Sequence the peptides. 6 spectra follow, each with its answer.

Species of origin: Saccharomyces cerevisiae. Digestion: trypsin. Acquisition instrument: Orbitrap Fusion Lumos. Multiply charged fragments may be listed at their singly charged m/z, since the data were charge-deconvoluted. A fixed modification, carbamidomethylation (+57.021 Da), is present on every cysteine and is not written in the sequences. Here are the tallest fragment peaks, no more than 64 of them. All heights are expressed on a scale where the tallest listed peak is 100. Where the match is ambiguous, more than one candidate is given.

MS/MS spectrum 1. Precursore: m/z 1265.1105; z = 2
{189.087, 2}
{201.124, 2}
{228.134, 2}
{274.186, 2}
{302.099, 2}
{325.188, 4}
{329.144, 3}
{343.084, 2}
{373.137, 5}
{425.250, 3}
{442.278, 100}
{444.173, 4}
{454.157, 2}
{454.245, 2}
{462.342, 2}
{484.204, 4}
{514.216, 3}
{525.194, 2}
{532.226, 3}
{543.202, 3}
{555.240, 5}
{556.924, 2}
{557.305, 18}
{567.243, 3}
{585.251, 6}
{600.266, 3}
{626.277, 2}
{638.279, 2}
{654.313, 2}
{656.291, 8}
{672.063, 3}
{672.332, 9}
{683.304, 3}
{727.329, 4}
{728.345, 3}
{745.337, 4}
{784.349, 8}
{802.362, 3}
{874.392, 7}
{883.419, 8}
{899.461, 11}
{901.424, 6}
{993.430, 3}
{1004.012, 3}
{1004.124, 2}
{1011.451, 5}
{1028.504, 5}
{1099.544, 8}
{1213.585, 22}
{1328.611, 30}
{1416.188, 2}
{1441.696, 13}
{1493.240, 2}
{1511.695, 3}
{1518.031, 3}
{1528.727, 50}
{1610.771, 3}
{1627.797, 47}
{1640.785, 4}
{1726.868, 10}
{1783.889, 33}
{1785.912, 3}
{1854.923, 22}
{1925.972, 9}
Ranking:
  TSIDDAAAGVVSIDNAENIDDPAVR isolated at M+1 (prob. 99%)
Protein: Protein SGM1 (SGM1, P47166)
Annotated peaks: {"189.09": "b2+", "201.12": "internal-SI", "228.13": "internal-NI", "274.19": "y2+", "302.10": "internal-DDA", "329.14": "internal-DAAA", "373.14": "internal-DDAA", "425.25": "y4-NH3+", "442.28": "y4+", "514.22": "b5-H2O+", "532.23": "b5+", "557.31": "y5+", "585.25": "b6-H2O+", "656.29": "b7-H2O+", "672.33": "y6+", "727.33": "b8-H2O+", "745.34": "b8+", "784.35": "b9-H2O+", "802.36": "b9+", "883.42": "b10-H2O+", "899.46": "y8+", "901.42": "b10+", "1028.50": "y9+", "1099.54": "y10+", "1213.59": "y11+", "1328.61": "y12+", "1441.70": "y13+", "1511.70": "y14-NH3+", "1528.73": "y14+", "1610.77": "y15-NH3+", "1627.80": "y15+", "1726.87": "y16+", "1783.89": "y17+", "1854.92": "y18+", "1925.97": "y19+"}

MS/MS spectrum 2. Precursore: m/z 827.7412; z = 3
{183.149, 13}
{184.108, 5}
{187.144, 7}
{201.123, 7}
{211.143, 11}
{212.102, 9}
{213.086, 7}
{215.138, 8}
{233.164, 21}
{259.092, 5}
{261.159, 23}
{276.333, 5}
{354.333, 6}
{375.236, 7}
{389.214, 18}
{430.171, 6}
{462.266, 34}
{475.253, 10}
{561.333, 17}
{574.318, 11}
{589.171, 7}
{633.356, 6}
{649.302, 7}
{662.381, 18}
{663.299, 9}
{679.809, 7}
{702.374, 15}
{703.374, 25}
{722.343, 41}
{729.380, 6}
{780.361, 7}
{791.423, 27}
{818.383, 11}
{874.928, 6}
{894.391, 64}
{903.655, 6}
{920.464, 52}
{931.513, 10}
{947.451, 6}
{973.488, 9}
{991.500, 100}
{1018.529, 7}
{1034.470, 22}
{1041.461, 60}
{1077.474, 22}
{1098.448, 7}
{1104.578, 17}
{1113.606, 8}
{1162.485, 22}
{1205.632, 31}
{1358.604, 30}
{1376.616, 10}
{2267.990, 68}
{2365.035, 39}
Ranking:
  LFVDVDEDNDLTIAEETVSTVR isolated at M+1 (prob. 99%)
Protein: DNA mismatch repair protein MSH6 (MSH6, Q03834)
Annotated peaks: {"187.14": "internal-LT-CO", "201.12": "internal-TV", "215.14": "internal-LT", "233.16": "a2+", "259.09": "internal-EE", "261.16": "b2+", "375.24": "y3+", "462.27": "y4+", "475.25": "b4+", "561.33": "y5+", "574.32": "b5+", "662.38": "y6+", "791.42": "y7+", "818.38": "b7+", "920.46": "y8+", "973.49": "y9-H2O+", "991.50": "y9+", "1104.58": "y10+", "1162.49": "b10+", "1205.63": "y11+", "1358.60": "b12-H2O+", "1376.62": "b12+"}

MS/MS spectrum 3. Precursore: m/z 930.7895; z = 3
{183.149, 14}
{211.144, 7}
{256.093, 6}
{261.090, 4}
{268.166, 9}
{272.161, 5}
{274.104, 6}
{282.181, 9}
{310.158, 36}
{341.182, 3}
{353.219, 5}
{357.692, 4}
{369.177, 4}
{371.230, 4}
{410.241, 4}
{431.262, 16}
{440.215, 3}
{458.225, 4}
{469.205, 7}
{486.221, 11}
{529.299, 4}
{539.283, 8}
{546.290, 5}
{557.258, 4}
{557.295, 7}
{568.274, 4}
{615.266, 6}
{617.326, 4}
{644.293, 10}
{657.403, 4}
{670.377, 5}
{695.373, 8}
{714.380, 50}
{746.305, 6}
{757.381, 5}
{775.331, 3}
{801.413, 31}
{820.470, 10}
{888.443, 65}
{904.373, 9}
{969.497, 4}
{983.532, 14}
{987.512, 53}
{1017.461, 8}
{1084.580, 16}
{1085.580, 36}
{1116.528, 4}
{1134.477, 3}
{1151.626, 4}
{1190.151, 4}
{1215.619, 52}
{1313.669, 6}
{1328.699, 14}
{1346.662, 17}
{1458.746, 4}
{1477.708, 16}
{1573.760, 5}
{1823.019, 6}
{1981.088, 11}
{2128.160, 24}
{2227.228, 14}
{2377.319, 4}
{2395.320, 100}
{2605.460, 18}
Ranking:
  GESIAVLSAMK[+226.0776]MEMVVSSPADGQVK (prob. 90%)
Error: -0.2 ppm; Protein: Pyruvate carboxylase 2 (PYC2, P32327)
Annotated peaks: {"256.09": "b3-H2O+", "272.16": "internal-SIA", "274.10": "b3+", "357.69": "y7++", "369.18": "b4-H2O+", "371.23": "internal-SIAV", "431.26": "y4+", "440.22": "b5-H2O+", "458.23": "b5+", "469.21": "internal-PADGQ", "529.30": "a6+", "539.28": "b6-H2O+", "546.29": "y5+", "557.26": "internal-AMK[+226.0776]", "557.30": "b6+", "568.27": "internal-PADGQV", "615.27": "internal-K[+226.0776]ME", "617.33": "y6+", "644.29": "internal-SAMK[+226.0776]", "670.38": "b7+", "714.38": "y7+", "746.31": "internal-MK[+226.0776]ME", "801.41": "y8+", "888.44": "y9+", "969.50": "y10-H2O+", "987.51": "y10+", "1313.67": "b11+", "1346.66": "y13+", "1477.71": "y14+"}

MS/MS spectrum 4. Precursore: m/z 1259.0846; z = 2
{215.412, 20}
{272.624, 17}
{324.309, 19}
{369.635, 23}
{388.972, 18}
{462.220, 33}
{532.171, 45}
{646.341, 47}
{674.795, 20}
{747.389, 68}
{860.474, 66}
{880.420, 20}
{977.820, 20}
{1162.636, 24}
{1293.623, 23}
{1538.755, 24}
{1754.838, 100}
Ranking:
  EASDM[+15.9949]VLTDDDFSTILTAIEEGK isolated at M+1 (prob. 90%)
Protein: Calcium-transporting ATPase 1 (PMR1, P13586)
Annotated peaks: {"462.22": "y4+", "532.17": "b5-H2O+", "646.34": "y6+", "747.39": "y7+", "860.47": "y8+", "1538.76": "y14+", "1754.84": "y16+"}

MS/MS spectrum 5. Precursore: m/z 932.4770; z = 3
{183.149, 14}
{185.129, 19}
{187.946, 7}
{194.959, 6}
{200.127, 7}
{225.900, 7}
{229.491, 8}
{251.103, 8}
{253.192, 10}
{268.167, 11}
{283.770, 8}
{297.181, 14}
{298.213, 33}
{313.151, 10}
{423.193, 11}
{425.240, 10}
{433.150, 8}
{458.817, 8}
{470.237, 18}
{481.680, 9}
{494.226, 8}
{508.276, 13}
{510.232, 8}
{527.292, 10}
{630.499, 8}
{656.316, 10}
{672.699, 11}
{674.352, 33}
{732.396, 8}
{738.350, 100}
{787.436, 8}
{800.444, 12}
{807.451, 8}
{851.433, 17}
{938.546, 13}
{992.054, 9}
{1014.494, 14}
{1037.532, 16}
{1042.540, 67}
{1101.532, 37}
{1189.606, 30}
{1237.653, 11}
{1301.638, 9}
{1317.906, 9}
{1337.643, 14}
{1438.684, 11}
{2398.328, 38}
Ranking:
  ALLIGNGWIDPNTQSLSYLPFAM[+15.9949]EK isolated at M+1 (prob. 90%)
Protein: Pheromone-processing carboxypeptidase KEX1 (KEX1, P09620)
Annotated peaks: {"185.13": "b2+", "298.21": "b3+", "313.15": "internal-PNT", "423.19": "y3+", "494.23": "y4+", "674.35": "y6-CH4SO+", "738.35": "y6+", "787.44": "y7-CH4SO+", "807.45": "b8-H2O+", "851.43": "y7+", "938.55": "b9+", "1014.49": "y8+", "1037.53": "y9-CH4SO+", "1101.53": "y9+", "1237.65": "y11-CH4SO+", "1301.64": "y11+"}

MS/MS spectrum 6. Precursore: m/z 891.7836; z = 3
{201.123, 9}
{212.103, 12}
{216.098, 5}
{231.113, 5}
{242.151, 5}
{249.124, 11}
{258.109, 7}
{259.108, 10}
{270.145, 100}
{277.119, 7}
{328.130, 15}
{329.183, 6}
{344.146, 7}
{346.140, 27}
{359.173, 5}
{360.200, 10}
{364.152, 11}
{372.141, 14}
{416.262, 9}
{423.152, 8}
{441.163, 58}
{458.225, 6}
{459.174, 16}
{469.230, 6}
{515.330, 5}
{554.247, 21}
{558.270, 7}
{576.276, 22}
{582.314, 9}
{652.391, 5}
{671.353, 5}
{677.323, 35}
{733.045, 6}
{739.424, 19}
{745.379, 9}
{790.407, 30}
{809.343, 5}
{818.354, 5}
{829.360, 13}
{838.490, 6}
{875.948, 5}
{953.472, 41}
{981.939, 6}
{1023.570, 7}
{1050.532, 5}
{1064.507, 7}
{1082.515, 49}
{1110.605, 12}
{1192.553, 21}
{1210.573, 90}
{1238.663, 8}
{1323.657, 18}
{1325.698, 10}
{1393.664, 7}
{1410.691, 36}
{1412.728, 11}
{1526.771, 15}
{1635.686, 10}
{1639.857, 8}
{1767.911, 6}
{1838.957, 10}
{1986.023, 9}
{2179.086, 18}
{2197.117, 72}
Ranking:
  EFSIPNFAQLNSSQSNAVSHVLQR (prob. 99%)
Error: -0.6 ppm; Protein: ATP-dependent helicase NAM7 (NAM7, P30771)
Annotated peaks: {"249.12": "a2+", "259.11": "b2-H2O+", "277.12": "b2+", "346.14": "b3-H2O+", "359.17": "internal-PNF", "364.15": "b3+", "416.26": "y3+", "515.33": "y4+", "558.27": "internal-PNFAQ", "652.39": "y5+", "671.35": "internal-PNFAQL", "739.42": "y6+", "838.49": "y7+", "875.95": "y16-NH3++", "1023.57": "y9+", "1050.53": "y19++", "1110.61": "y10+", "1238.66": "y11+", "1325.70": "y12+", "1412.73": "y13+", "1526.77": "y14+", "1639.86": "y15+", "1767.91": "y16+", "1838.96": "y17+", "1986.02": "y18+", "2197.12": "y20+"}